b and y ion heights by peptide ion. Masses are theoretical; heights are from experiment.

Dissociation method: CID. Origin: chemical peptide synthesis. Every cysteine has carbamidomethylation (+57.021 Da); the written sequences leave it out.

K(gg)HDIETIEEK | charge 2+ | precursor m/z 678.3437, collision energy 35
276.155 22 y2
369.182 2 b5(2+)
380.204 52 b2
405.198 12 y3
476.248 3 b7(2+)
495.231 16 b3
518.282 13 y4
540.770 5 b8(2+)
557.275 30 y9(2+)
605.291 3 b9(2+)
608.315 15 b4
619.330 29 y5
737.358 22 b5
748.372 22 y6
838.405 14 b6
861.456 31 y7
951.489 34 b7
976.483 100 y8
1080.532 55 b8
1113.542 20 y9
1209.575 24 b9

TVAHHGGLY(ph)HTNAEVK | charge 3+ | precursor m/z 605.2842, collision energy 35
201.123 2 b2
246.181 20 y2
272.160 1 b3
331.179 1 y6(2+)
375.224 2 y3
387.206 2 b8(2+)
399.709 3 y7(2+)
409.219 5 b4
446.261 3 y4
508.721 6 b9(2+)
521.224 8 y8(2+)
546.278 7 b5
560.304 9 y5
577.251 29 b10(2+)
627.774 3 b11(2+)
634.787 21 y11(2+)
661.352 7 y6
684.796 8 b12(2+)
703.317 25 y12(2+)
720.314 11 b13(2+)
771.846 15 y13(2+)
773.405 3 b8
784.836 100 b14(2+)
798.410 13 y7
807.365 72 y14(2+)
834.370 24 b15(2+)
856.899 1 y15(2+)
1016.435 3 b9
1041.440 1 y8

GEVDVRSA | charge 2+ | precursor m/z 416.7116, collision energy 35
177.087 9 y2
187.071 56 b2
286.140 35 b3
323.680 43 y6(2+)
328.672 2 b6(2+)
333.188 25 y3
372.188 6 b7(2+)
388.201 3 y7(2+)
401.167 15 b4
432.257 24 y4
500.235 16 b5
547.283 99 y5
646.352 100 y6
656.336 18 b6
743.368 3 b7

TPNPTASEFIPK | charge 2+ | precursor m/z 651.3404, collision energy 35
199.108 13 b2
244.166 54 y2
313.151 6 b3
357.250 5 y3
410.203 1 b4
446.742 2 y8(2+)
495.269 20 y9(2+)
504.318 13 y4
511.251 3 b5
552.290 54 y10(2+)
582.288 5 b6
600.817 34 y11(2+)
633.361 11 y5
720.393 24 y6
791.430 19 y7
798.363 8 b8
892.477 14 y8
945.431 8 b9
989.530 100 y9
1058.515 54 b10
1103.573 25 y10

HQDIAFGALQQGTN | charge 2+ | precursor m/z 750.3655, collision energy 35
234.108 2 y2
291.130 7 y3
381.152 5 b3
419.188 18 y4
477.246 2 b9(2+)
494.236 29 b4
547.247 27 y5
565.273 57 b5
605.304 6 b11(2+)
633.815 4 b12(2+)
660.331 43 y6
684.339 100 b13(2+)
712.341 54 b6
731.368 9 y7
769.363 10 b7
788.390 45 y8
840.400 56 b8
935.458 53 y9
953.484 53 b9
1006.495 39 y10
1081.542 52 b10
1119.579 2 y11
1209.601 35 b11
1266.623 5 b12
1367.670 1 b13

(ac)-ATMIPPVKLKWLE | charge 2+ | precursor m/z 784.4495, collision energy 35
346.143 26 b3
447.224 2 y3
459.227 10 b4
506.813 2 y8(2+)
555.340 31 y9(2+)
556.280 13 b5
575.319 2 y4
611.882 3 y10(2+)
654.381 7 b11(2+)
688.403 2 y5
710.923 3 b12(2+)
727.926 3 y12(2+)
816.498 2 y6
993.580 2 b9
1012.619 5 y8
1109.672 100 y9
1121.675 11 b10
1222.756 2 y10

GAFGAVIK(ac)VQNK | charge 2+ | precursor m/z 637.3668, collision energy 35
261.156 24 y2
276.134 3 b3
333.156 4 b4
386.240 2 y6(2+)
389.214 32 y3
404.193 26 b5
471.293 6 y8(2+)
488.283 54 y4
499.803 2 y9(2+)
503.261 67 b6
564.314 4 b11(2+)
573.338 27 y10(2+)
616.345 59 b7
658.388 73 y5
771.472 100 y6
786.451 57 b8
870.541 43 y7
885.519 64 b9
941.578 9 y8
998.599 13 y9
1013.578 50 b10
1127.621 15 b11
1145.668 1 y10